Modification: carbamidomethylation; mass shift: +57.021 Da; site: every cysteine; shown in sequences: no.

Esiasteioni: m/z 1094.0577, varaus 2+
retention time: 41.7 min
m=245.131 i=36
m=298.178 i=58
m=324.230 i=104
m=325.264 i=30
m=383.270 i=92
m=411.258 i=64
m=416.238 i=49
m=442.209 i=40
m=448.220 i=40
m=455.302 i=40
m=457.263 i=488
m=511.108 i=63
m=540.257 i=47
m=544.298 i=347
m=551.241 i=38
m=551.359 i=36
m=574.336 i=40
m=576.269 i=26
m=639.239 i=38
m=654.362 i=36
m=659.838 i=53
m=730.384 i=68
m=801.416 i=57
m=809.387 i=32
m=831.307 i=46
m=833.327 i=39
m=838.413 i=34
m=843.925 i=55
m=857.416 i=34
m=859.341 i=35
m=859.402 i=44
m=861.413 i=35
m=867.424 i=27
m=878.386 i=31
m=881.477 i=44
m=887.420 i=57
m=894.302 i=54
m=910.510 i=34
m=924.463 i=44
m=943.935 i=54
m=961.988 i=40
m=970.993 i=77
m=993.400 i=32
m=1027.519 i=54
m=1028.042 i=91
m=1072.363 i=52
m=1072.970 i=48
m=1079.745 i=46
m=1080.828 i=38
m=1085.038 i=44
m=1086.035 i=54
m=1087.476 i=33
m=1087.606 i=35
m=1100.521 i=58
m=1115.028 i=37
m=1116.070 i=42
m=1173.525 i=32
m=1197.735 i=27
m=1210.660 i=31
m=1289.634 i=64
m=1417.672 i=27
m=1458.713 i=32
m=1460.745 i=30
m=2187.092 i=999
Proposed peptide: ILRPAAYSGSASDPAWSPLLD
Confidence: 0.99
Elemental formula: C99H151N25O31; Theoretical neutral mass: 2186.1008 Da; Precursor mass error: +0.0 ppm; Share of listed intensity explained: 56%; Backbone bonds with an ion: 10 of 20; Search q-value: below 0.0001; Protein: Tol-Pal system protein TolB (tolB, Q9A3H4); Protein positions: 412-432; Organism: Caulobacter vibrioides; Neutral mass: 2186.101 Da; Stretches of unproven order: I1-R3, P4-A5, A6-A11, S12-D13, P18-L19
Ion assignments: 2187.09 p | 457.26 y4 | 544.30 y5 | 383.27 b3 | 970.99 b19^2 | 730.38 y6 | 411.26 int(SPLL) | 1289.63 b13 | 1100.52 y10 | 801.42 y7 | 1027.52 b20^2 | 1085.04 p-H2O^2 | 961.99 b19-H2O^2 | 442.21 int(PAWS) | 551.36 b5 | 1087.61 b11 | 857.42 b17-NH3^2

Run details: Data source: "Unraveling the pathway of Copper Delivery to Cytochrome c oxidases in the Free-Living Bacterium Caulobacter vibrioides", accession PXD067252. The sample was taken from Caulobacter vibrioides NA1000. Washed cell pellets lysed by pressure disruption with 0.01% SDS; FASP with DTT/iodoacetamide and overnight trypsin digestion; nanoElute C18 25 cm nano-LC coupled to timsTOF Pro, DDA-PASEF, Mascot search. Sample conditions: strain: NA1000; material: whole cells. Proteolysis was carried out with trypsin. Which instrument? timsTOF Pro.